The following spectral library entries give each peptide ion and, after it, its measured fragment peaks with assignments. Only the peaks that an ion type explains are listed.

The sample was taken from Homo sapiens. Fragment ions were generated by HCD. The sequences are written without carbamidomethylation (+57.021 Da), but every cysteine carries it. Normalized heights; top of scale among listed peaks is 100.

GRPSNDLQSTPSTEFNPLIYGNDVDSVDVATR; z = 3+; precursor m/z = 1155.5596
120.080 5 Imm-F
136.075 5 Imm-Y
175.118 6 y1
183.149 17 PL-CO internal
185.091 5 PS internal
197.103 5 b2-NH3
211.144 30 PL internal
214.129 7 b2
231.096 5 TE internal
262.118 6 FN internal
324.227 10 PLI internal
325.185 6 NPL internal
347.202 10 y3
415.181 12 PSTE internal
446.271 25 y4
561.300 10 y5
627.281 8 b6
676.291 15 PSTEFN internal
726.833 6 b14-H2O 2+
740.362 9 b7
747.398 24 y7
862.424 16 y8
868.425 14 b8
914.917 5 b17 2+
915.416 7 b17 2+ 13C
961.493 17 y9
1028.513 13 a10
1038.487 5 b10-H2O
1056.506 38 b10
1190.560 18 y11
1247.583 66 y12
1410.647 100 y13
1470.681 17 b14
1523.732 30 y14
Match confidence: secure, 99%

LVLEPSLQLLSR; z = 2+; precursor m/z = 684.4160
173.129 3 SL-CO internal
175.119 6 y1
185.092 2 PS internal
185.165 31 a2
201.124 4 SL internal
213.160 36 b2
215.139 7 LE-CO internal
242.149 3 LQ internal
243.134 13 LE internal
262.151 5 y2
326.244 10 b3
329.184 3 SLQ internal
342.203 3 VLE internal
375.236 3 y3
426.235 4 PSLQ internal
427.292 2 a4
455.287 5 b4
457.277 26 y8 2+
488.318 6 y4
599.354 1 y5-NH3
616.383 7 y5
729.467 6 y6
816.495 7 y7
913.546 100 y8
1024.577 3 y9-H2O
1042.587 19 y9
1155.675 28 y10
Match confidence: secure, 99%

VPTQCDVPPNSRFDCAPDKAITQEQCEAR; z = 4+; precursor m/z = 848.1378
169.133 23 a2
175.119 23 y1
197.128 24 b2
199.107 13 PT internal
213.087 9 PD internal
230.113 19 TQ internal
244.129 9 DK internal
246.155 21 y2
276.064 12 CD internal
298.176 13 b3
309.155 17 PPN internal
313.222 9 KAI internal
341.180 19 PDK internal
359.156 24 TQE internal
412.218 9 APDK internal
426.234 14 b4
511.222 10 y8 2+
535.228 17 y4
602.224 19 PTQCD internal
663.286 21 y5
667.328 10 y11 2+
667.832 11 y11 2+ 13C
701.293 23 b6
772.367 14 a7
792.326 25 y6
800.361 15 b7
823.369 20 y28 4+
823.623 10 y28 4+ 13C
843.888 10 precursor-NH3 4+
864.065 52 y22 3+
920.389 53 y7
922.908 15 b16 2+
988.777 20 y25 3+
1021.435 100 y8
1134.522 57 y9
1205.562 28 y10
1287.086 10 y22-NH3 2+
1295.593 38 y22 2+
Match confidence: secure, 99%

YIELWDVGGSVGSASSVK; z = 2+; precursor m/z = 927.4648
130.086 2 y1-NH3
136.075 18 Imm-Y
147.112 3 y1
159.091 4 Imm-W
215.138 4 IE-CO internal
243.133 13 IE internal
249.158 51 a2
277.153 37 b2
302.112 3 WD internal
333.210 5 y3
356.218 4 IEL internal
406.195 55 b3
411.200 4 ELW-H2O internal
415.195 5 LWD internal
420.241 5 y4
429.212 2 ELW internal
491.282 9 y5
519.282 23 b4
578.314 4 y6
635.331 21 y7
734.400 9 y8
821.421 4 y9
878.454 23 y10
919.453 4 b7
935.473 100 y11
1034.546 30 y12
1149.567 64 y13
1335.651 40 y14
1448.719 12 y15
1577.774 5 y16
Match confidence: secure, 99%

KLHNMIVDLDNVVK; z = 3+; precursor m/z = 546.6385
104.053 20 Imm-M
110.071 83 Imm-H
129.102 24 y1-H2O
130.086 12 y1-NH3
147.112 21 y1
201.123 18 DL-CO internal
214.118 11 NV internal
215.102 10 VD internal
229.118 14 DL internal
230.076 18 DN internal
238.633 8 b4-NH3 2+
246.180 21 y2
247.146 23 b4 2+
251.150 15 LH internal
252.109 17 HN internal
312.667 39 b5 2+
329.144 25 DNV internal
343.160 10 LDN internal
344.146 8 DLD internal
345.248 7 y3
369.209 38 b6 2+
379.244 11 b3
383.147 10 HNM internal
418.744 9 b7 2+
428.212 7 DNVV internal
458.187 23 DLDN internal
459.291 25 y4
476.258 38 b8 2+
493.288 21 b4
496.232 11 LHNM internal
574.318 39 y5
606.314 8 b5-H2O
607.300 28 b5-NH3
624.326 72 b5
687.401 43 y6
709.410 9 a6
720.384 16 b6-NH3
737.410 42 b6
802.428 100 y7
901.495 89 y8
Match confidence: secure, 99%

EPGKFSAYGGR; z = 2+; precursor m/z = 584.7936
136.076 11 Imm-Y
158.093 2 y1-NH3
175.120 12 y1
186.125 64 GK internal
199.109 4 a2
209.093 14 b2-H2O
232.142 2 y2
272.137 5 y3-NH3
283.177 4 PGK internal
289.164 15 y3
394.213 3 b4-H2O
435.205 3 y4-NH3
452.228 17 y4
523.267 39 y5
541.280 20 b5-H2O
575.788 5 precursor-H2O 2+
610.297 88 y6
739.358 4 y7-H2O
757.367 100 y7
942.483 11 y9
Match confidence: secure, 99%